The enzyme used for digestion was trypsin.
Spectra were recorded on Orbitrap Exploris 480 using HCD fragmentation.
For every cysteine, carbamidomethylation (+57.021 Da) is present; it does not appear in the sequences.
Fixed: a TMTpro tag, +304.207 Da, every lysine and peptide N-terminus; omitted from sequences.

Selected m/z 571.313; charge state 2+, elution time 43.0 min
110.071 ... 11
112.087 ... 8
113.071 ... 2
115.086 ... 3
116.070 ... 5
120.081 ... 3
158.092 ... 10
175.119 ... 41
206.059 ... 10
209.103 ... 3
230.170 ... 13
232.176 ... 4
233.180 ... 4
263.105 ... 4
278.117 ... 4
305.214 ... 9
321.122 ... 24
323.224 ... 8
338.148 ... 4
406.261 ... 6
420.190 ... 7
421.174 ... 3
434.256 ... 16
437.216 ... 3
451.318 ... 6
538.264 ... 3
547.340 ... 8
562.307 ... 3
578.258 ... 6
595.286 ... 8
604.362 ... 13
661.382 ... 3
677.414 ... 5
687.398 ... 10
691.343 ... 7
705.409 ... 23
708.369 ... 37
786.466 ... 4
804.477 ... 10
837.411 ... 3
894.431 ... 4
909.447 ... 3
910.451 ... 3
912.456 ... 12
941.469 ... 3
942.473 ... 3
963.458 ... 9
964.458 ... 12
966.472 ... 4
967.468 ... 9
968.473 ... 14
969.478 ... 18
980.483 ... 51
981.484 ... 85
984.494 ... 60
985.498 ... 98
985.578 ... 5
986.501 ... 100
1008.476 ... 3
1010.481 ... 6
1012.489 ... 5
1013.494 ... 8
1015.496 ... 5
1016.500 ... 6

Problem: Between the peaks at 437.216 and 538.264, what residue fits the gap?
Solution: Between the peaks lies a gap of 101.048, matching threonine (T), for which the residue mass is 101.048.

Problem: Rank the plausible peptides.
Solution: ELGTVM(diox)R
Probability: 90%
Other candidates: none in contention

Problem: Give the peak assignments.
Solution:
mz,ion
175.12,y1 +R
338.15,y2 +M(diox)
437.22,y3 +V
538.26,y4 +T
595.29,y5 +G
708.37,y6 +L
434.26,b1 +E
547.34,b2 +L
604.36,b3 +G
705.41,b4 +T
804.48,b5 +V
158.09,y1-17
321.12,y2-17
420.19,y3-17
578.26,y5-17
691.34,y6-17
687.40,b4-18
786.47,b5-18
406.26,a1
677.41,a4
562.31,precursor-18^2
421.17,internal GTVM(diox)
112.09,imm(R-17)
305.21,cleaved tag

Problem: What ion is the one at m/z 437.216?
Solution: Peak m/z 437.216 -> y3: the last 3 residues (VMR), charge 1+.

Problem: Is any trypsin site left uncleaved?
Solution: No, none.

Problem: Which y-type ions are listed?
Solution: y1, y2, y3, y4, y5 and y6.

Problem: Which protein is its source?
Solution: Calmodulin-1 (CALM1, P0DP23), residues 32 to 38 (not unique: other genes encoding it, 2).